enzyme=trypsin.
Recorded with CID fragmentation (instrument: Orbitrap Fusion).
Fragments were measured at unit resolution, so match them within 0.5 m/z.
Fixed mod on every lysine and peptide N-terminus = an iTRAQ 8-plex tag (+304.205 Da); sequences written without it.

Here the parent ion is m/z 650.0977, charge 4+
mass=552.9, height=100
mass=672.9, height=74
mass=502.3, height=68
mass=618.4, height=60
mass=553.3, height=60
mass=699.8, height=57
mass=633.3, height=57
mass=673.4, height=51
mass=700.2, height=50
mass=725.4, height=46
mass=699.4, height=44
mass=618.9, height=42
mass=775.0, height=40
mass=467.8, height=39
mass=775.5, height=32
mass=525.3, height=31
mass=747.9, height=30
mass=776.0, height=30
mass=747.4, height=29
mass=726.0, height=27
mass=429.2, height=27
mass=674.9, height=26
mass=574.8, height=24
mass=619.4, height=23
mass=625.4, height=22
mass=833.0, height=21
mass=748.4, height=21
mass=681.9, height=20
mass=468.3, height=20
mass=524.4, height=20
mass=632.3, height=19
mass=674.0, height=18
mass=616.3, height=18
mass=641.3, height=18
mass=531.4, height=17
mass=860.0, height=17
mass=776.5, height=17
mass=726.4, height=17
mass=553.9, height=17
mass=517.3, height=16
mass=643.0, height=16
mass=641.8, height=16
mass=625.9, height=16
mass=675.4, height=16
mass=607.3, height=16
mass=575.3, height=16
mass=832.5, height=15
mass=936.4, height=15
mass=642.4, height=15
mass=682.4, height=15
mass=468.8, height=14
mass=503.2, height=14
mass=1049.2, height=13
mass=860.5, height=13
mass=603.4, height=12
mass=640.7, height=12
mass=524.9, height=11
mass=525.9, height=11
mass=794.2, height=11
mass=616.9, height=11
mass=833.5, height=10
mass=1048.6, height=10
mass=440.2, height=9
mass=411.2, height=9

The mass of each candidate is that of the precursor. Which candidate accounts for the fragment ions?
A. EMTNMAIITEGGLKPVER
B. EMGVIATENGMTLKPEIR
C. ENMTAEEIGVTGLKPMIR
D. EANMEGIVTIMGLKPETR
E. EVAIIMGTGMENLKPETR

Option D, EANMEGIVTIMGLKPETR.

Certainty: 0.90
Matched peaks:
552.9: y7 2+
672.9: b10-H2O 2+
502.3: y4
618.4: y8 2+
725.4: y10 2+
775.0: y11 2+
467.8: y5 2+
747.4: b11 2+
674.9: y9 2+
625.4: b9 2+
681.9: b10 2+
860.0: y13 2+
832.5: b13 2+
936.4: b6
503.2: y4 isotope
1048.6: b14 2+